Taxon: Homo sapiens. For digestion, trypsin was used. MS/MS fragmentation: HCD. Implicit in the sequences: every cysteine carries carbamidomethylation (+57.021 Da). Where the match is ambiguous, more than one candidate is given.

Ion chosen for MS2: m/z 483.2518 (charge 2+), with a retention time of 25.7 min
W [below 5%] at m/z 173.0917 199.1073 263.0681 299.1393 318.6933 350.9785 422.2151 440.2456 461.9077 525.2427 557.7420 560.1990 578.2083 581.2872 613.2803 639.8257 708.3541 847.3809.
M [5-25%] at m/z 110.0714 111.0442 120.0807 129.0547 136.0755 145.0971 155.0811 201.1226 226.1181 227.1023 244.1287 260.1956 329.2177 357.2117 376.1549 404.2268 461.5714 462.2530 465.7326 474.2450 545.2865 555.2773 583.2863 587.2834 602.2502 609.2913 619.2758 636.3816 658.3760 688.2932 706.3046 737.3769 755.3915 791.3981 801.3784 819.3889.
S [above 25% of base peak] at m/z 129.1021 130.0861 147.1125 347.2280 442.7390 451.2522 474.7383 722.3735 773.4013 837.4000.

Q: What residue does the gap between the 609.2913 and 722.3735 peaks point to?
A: It works out to 113.0822, which fits leucine or isoleucine (L/I) (residue mass 113.0841).

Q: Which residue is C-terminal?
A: K, lysine.

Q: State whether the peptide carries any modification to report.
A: Yes, this peptide carries oxidation on M4.

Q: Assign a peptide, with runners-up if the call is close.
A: KDIM[Oxidation]DSLK, confident

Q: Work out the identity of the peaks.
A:
ion	m/z
y1-H2O	129.10
y7	837.40
p-NH3²⁺	474.74
p-CH4SO²⁺	451.25
y7-CH4SO	773.40
y1	147.11
y3	347.23
y6	722.37
y1-NH3	130.09
y6-CH4SO	658.38
b7	819.39
b5	619.28
y5	609.29
b7-CH4SO	755.39
b2-NH3	227.10
b5-CH4SO	555.28
b2-H2O	226.12
b6	706.30
y4	462.25
b2	244.13
b7-H2O	801.38
p-H2O²⁺	474.25
y2	260.20
a3	329.22
b5-NH3	602.25
int(SL)	201.12
int(DIM[Oxidation])	376.15
b6-H2O	688.29
a7	791.40
b3	357.21
b4-CH4SO	440.25
int(M[Oxidation]D)	263.07

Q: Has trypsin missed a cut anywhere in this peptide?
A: Cleavage was missed after K1, for a total of 1.

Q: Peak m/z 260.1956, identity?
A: The peak at m/z 260.1956 comes from y2, that is, the last 2 residues (LK), charge 1+.

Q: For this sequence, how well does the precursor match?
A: A theoretical m/z of 483.2522 puts the error at -0.9 ppm.

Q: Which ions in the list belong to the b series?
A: b2, b3, b5, b6 and b7.